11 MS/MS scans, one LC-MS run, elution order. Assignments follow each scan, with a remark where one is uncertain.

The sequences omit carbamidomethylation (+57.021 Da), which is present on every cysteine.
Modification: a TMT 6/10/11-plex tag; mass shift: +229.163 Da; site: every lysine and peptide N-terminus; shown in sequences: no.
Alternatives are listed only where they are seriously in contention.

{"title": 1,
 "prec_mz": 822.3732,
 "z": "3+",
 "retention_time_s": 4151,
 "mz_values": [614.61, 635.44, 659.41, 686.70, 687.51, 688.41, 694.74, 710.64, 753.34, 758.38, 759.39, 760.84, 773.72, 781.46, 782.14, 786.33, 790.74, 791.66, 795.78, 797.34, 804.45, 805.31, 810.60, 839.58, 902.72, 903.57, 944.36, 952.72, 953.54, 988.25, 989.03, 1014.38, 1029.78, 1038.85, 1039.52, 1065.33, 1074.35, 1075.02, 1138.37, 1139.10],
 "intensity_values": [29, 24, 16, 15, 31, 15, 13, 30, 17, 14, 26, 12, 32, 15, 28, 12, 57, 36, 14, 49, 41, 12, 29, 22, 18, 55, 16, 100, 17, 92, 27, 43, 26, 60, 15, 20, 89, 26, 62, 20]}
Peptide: RTHEEDDDFGNMQVATAQNG as its M+1 isotope
Certainty: 60%
Alternatives: RTHEEDDDFGN[Deamidated]MQVATAQNG (35%)
Measured neutral mass: 2464.098 Da (M+1 peak)
Annotated peaks, assuming the first:
952.72  b14++
988.25  b15++
1074.35  b17++
1138.37  b18++
1038.85  b16++
797.34  b19+++
773.72  b11++
614.61  b8++
753.34  b4

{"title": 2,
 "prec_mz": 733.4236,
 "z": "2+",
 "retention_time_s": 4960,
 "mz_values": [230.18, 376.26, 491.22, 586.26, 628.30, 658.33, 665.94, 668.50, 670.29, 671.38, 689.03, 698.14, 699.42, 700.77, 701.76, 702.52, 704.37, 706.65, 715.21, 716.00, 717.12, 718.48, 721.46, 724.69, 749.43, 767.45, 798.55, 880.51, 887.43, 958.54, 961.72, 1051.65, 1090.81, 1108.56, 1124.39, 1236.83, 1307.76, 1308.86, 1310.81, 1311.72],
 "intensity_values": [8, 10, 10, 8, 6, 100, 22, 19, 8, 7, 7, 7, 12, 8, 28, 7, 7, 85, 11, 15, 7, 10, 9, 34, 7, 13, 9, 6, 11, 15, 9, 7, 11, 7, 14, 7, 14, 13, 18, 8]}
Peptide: ANGNIVYEK
Certainty: 99%
Intensity explained: 24%
Measured neutral mass: 1464.833 Da
Termini: one end was not made by the enzyme
Order not fixed by the main ion series: A1-N2, G3-N4
Annotated peaks:
724.69  prec-H2O++
668.50  y3
767.45  y4
699.42  b5
1090.81  b8
376.26  y1
961.72  b7
798.55  b6
586.26  b4
1051.65  y7
749.43  y4-H2O
880.51  y5

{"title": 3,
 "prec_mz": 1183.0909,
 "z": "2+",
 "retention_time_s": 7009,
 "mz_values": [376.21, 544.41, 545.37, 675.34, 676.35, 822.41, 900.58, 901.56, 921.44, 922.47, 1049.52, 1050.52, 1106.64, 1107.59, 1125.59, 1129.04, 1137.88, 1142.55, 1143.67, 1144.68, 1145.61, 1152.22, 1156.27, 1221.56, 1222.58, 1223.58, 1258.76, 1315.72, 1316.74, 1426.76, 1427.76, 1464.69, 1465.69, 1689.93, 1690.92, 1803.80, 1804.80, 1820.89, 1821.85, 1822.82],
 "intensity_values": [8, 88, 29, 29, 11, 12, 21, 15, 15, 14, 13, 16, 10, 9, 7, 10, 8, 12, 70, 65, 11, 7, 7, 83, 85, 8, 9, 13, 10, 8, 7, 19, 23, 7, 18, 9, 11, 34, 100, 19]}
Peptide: ENSDFVQGN[Deamidated]GADLQDPAK as its M+1 isotope
Certainty: 90%
Intensity explained: 58%
Measured neutral mass: 2364.167 Da (M+1 peak)
Order not fixed by the main ion series: E1-S3, G10-D12, L13-D15, P16-A17
Annotated peaks:
544.41  y3
1221.56  b9
1143.67  y9
1820.89  b15
545.37  y3 isotope
675.34  b4
900.58  y6
1464.69  b12
921.44  b6
901.56  y6 isotope
1049.52  b7
1315.72  y11
822.41  b5
1804.80  y15
676.35  b4 isotope
1316.74  y11 isotope
1106.64  b8
1803.80  b15-NH3
1258.76  y10
1107.59  b8 isotope
1426.76  y12-NH3
376.21  y1
1689.93  y14
1427.76  y12-NH3 isotope
1125.59  y9-H2O

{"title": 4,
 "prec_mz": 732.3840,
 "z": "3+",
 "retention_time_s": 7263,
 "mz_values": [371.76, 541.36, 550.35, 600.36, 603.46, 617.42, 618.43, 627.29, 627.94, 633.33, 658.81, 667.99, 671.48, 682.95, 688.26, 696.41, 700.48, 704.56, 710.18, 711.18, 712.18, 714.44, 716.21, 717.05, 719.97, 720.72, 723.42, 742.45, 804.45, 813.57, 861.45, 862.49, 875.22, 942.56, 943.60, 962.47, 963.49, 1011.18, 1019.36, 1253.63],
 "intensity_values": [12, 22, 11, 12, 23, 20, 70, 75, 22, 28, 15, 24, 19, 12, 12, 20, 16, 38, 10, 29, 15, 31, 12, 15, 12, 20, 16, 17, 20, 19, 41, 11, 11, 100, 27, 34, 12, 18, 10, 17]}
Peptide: GISIAAAEPGHTGPAW[Trp->Kynurenin]EAAR
Certainty: 85%
Intensity explained: 65%
Measured neutral mass: 2194.130 Da
Order not fixed by the main ion series: G1-I4, P9-G10, P14-A19
Annotated peaks:
942.56  b8
627.29  y12++
618.43  y12-H2O++
861.45  y8
962.47  y9
943.60  b8 isotope
667.99  b12++
541.36  y10-H2O++
617.42  b11++
804.45  y7
696.41  b13++
671.48  b5
813.57  b7
1011.18  b19++
1253.63  y12
742.45  b6
600.36  b4
963.49  y9 isotope
371.76  b6++
682.95  y13-H2O++
862.49  y8 isotope
550.35  y10++

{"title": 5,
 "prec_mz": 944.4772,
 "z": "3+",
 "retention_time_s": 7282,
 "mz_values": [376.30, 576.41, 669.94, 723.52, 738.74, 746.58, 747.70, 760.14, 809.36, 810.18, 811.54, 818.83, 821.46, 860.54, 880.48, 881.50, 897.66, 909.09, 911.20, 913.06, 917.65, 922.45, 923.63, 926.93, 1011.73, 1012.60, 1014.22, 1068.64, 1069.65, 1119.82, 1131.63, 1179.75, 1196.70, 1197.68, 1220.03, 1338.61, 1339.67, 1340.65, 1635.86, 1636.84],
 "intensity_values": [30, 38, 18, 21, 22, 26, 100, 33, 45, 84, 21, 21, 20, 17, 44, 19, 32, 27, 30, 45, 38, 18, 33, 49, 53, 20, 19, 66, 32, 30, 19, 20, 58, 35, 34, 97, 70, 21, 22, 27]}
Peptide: TSTVQNSEDM[Oxidation]PTVQGNSSFSLK
Certainty: 98%
Intensity explained: 63%
Measured neutral mass: 2830.410 Da
Termini: one end was not made by the enzyme
Order not fixed by the main ion series: T1-Q5, S7-M10, P11-V13, S20-L21
Annotated peaks:
747.70  y12++
1338.61  b10
1339.67  b10 isotope
1068.64  y8
1196.70  y9
1011.73  b17++ or y7
809.36  b13-H2O++
576.41  y3
1197.68  y9 isotope
760.14  b12-H2O++
1069.65  y8 isotope
897.66  y6
911.20  b15++
1119.82  b19-H2O++
376.30  y1
1636.84  b13 isotope
746.58  b5
1635.86  b13
818.83  b13++
723.52  y4
1179.75  y9-NH3
669.94  b10++
860.54  b6

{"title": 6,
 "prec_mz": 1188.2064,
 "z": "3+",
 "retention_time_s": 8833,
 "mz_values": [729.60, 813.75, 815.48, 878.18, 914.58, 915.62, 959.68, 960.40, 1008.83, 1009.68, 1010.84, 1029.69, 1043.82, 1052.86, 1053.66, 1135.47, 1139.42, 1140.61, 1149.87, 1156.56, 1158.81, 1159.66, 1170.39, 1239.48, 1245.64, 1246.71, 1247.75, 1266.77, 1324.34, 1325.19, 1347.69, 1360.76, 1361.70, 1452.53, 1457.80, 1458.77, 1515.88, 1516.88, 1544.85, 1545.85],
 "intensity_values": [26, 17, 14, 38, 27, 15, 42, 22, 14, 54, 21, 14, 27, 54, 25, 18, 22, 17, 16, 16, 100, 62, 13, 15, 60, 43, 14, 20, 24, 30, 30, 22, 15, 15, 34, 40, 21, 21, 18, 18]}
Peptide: REGECCAFCPEEYVSPN[Deamidated]SEDVGVEGPK as its M+2 isotope
Certainty: 90%
Intensity explained: 52%
Measured neutral mass: 3561.597 Da (M+2 peak)
Order not fixed by the main ion series: R1-F8, C9-E12, V14-S15, S18-E19, G22-K27
Annotated peaks:
1158.81  y9 or b17++
1245.64  y10
1052.86  b15++
1246.71  y10 isotope
959.68  b13++
878.18  b12++
1457.80  y12
914.58  y7
729.60  y12++
1324.34  b20++
1360.76  y11
1266.77  b19++
1544.85  y13 or b25++
915.62  y7 isotope
1239.48  b8
1361.70  y11 isotope
1029.69  y8
815.48  y6

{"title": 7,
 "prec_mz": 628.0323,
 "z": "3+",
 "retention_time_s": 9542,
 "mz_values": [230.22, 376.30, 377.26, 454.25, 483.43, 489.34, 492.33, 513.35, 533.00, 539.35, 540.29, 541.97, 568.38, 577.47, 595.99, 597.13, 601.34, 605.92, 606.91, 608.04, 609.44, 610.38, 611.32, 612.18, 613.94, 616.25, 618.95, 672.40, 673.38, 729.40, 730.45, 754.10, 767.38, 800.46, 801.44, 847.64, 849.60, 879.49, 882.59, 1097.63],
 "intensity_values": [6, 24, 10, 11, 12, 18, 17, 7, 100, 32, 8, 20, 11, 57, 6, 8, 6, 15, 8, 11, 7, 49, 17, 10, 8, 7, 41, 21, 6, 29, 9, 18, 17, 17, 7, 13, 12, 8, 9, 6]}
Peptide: VAGSQPITVAW[Trp->Kynurenin]YK
Certainty: 90%
Intensity explained: 57%
Measured neutral mass: 1881.075 Da
Order not fixed by the main ion series: V1-Q5, P6-I7, T8-V9
Annotated peaks:
533.00  b9-H2O++
577.47  b10++
539.35  y2
729.40  y3
376.30  y1
672.40  b5
541.97  b9++
754.10  b12++
800.46  y4
605.92  y8++
483.43  b8-H2O++
568.38  b10-H2O++
882.59  b7
730.45  y3 isotope
540.29  y2 isotope
801.44  y4 isotope
673.38  b5 isotope

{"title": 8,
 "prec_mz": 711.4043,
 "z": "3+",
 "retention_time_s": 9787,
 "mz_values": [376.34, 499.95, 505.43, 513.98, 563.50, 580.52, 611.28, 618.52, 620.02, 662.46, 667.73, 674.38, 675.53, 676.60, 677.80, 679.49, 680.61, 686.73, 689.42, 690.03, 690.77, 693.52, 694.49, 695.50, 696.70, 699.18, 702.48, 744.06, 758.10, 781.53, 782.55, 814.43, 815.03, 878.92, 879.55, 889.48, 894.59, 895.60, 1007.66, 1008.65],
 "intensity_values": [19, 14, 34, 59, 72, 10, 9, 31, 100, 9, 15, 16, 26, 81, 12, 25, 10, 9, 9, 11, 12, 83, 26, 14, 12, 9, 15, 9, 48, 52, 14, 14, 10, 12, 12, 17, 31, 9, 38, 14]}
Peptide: TEVN[Deamidated]TNHVLIYIEK
Certainty: 90%
Intensity explained: 67%
Measured neutral mass: 2131.191 Da
Order not fixed by the main ion series: T1-N4
Annotated peaks:
620.02  b9++
676.60  b10++
563.50  b8++
513.98  b7++
781.53  y4
758.10  b11++
1007.66  y6
505.43  y2
894.59  y5
618.52  y3
679.49  y9++
376.34  y1
889.48  b6
674.38  b4
782.55  y4 isotope
814.43  b12++
1008.65  y6 isotope
878.92  b13++
895.60  y5 isotope

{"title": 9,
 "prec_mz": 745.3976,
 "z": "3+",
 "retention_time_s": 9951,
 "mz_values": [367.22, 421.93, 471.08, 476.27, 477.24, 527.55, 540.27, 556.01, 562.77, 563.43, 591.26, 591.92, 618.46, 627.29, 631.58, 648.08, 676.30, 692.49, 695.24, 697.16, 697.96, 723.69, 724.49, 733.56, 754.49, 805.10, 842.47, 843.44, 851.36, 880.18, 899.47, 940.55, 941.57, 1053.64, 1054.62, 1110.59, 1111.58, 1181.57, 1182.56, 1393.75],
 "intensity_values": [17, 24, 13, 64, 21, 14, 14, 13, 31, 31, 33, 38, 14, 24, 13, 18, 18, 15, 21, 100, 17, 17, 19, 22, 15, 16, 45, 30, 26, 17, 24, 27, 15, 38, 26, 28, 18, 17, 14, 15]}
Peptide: GLP[Oxidation]GALGEIGPQGPPGDPGFR
Certainty: 35%
Measured neutral mass: 2233.171 Da
Annotated peaks:
697.16  b13++
476.27  y4
842.47  y8
1053.64  b9
591.26  y5
562.77  y11++
843.44  y8 isotope
1110.59  b10
940.55  b8
1054.62  b9 isotope
421.93  y8++
899.47  y9
477.24  y4 isotope
648.08  y13++
1111.58  b10 isotope
880.18  b17++
1181.57  y12
941.57  b8 isotope
754.49  b6
527.55  b9++
1182.56  y12 isotope
556.01  b10++

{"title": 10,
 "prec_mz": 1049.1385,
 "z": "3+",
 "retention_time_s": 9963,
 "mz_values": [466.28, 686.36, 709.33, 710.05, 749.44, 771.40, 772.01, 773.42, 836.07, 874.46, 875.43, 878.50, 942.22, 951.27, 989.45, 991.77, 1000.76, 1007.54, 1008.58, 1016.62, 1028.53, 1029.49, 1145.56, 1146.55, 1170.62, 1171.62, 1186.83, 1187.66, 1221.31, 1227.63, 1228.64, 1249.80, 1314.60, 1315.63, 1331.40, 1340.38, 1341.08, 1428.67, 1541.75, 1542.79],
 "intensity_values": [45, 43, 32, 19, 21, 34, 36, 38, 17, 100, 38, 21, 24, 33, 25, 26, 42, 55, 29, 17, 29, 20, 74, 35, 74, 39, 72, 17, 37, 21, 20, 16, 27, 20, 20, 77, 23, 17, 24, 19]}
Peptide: QVYEEEYGSN[Deamidated]LEDDVVGDTSGYYQR
Certainty: 35%
Alternatives: QVYEEEYGSNLEDDVVGDTSGYYQR as its M+1 isotope (30%)
Measured neutral mass: 3144.394 Da
Annotated peaks, assuming the first:
874.46  y7
1340.38  b22++
1145.56  y10
1170.62  b7
1186.83  b19++
1007.54  b6
466.28  y3
686.36  y5
1000.76  b15++
1171.62  b7 isotope
875.43  y7 isotope
773.42  y6
772.01  b11++
1146.55  y10 isotope
1028.53  y9-H2O
1008.58  b6 isotope
1314.60  b9
989.45  y8
1227.63  b8
749.44  b4
878.50  b5
1315.63  b9 isotope
1228.64  b8 isotope

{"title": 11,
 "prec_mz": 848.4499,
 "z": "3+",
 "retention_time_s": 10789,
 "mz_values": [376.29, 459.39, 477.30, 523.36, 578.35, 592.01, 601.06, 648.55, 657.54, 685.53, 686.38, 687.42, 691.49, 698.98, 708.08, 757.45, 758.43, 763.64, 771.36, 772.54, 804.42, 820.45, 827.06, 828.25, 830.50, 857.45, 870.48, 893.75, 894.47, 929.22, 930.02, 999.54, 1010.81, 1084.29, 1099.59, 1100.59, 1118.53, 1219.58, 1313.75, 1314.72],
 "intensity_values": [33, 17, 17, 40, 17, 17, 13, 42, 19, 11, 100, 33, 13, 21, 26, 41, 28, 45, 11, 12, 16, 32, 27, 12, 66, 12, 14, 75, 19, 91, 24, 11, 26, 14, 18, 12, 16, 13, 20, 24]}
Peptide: ADLEAQLETLTEELAYM[Oxidation]K as its M+1 isotope
Certainty: 99%
Intensity explained: 67%
Measured neutral mass: 2542.328 Da (M+1 peak)
Order not fixed by the main ion series: A1-Q6, L7-E8
Annotated peaks:
686.38  y3
929.22  b15++
893.75  b14++
763.64  b12-H2O++
648.55  b10-H2O++
757.45  y4
523.36  y2
687.42  y3 isotope
376.29  y1
1010.81  b16++
708.08  b11++
698.98  b11-H2O++
1313.75  b10
657.54  b10++
1099.59  b8
592.01  b9-H2O++
870.48  y5
1084.29  b17++
601.06  b9++
857.45  b6
1100.59  b8 isotope
772.54  b12++
999.54  y6

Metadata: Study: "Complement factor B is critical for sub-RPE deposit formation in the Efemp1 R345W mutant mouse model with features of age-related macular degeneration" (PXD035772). This one is from Mus musculus. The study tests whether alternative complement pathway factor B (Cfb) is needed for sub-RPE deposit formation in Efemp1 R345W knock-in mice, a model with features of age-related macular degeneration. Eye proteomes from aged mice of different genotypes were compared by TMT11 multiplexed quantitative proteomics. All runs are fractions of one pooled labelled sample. Protein cleavage by trypsin. Instrument used: Orbitrap Fusion Lumos. Fragmentation used: CID. The fragment scans are low resolution (about ±0.5 m/z).